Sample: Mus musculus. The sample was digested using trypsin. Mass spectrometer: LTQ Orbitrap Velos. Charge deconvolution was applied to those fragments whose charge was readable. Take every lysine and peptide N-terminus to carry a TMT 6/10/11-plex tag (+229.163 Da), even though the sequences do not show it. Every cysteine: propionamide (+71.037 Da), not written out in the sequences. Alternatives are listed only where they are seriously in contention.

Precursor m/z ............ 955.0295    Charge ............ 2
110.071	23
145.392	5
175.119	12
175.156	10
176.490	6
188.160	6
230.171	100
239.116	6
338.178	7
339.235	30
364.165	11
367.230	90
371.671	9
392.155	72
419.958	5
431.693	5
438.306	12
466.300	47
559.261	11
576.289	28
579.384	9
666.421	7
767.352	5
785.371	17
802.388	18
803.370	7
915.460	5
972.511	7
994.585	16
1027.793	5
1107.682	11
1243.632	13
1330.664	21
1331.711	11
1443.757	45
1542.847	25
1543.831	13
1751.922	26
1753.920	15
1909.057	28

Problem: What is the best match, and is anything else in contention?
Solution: HVLSGTLGIPEHTYR - secure

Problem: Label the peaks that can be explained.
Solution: 175.119: y_1 | 338.178: y_2 | 576.289: y_4 | 802.388: y_6 | 915.460: y_7 | 1243.632: y_11 | 1330.664: y_12 | 1443.757: y_13 | 1542.847: y_14 | 367.230: b_1 | 466.300: b_2 | 579.384: b_3 | 666.421: b_4 | 994.585: b_8 | 1107.682: b_9 | 559.261: y_4-NH3 | 785.371: y_6-NH3 | 339.235: a_1 | 438.306: a_2 | 1909.057: p | 239.116: HT internal | 364.165: PEH internal | 110.071: imm(H) | 230.171: whole tag

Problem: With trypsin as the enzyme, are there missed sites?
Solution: The peptide contains none.

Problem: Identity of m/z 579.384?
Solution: The peak at m/z 579.384 is b_3: the first 3 residues (HVL), charge 1+.

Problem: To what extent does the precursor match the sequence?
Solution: Since the calculated m/z is 955.0283, the error works out to +1.3 ppm.

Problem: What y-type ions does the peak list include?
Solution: y1, y2, y4, y6, y7, y11, y12, y13 and y14.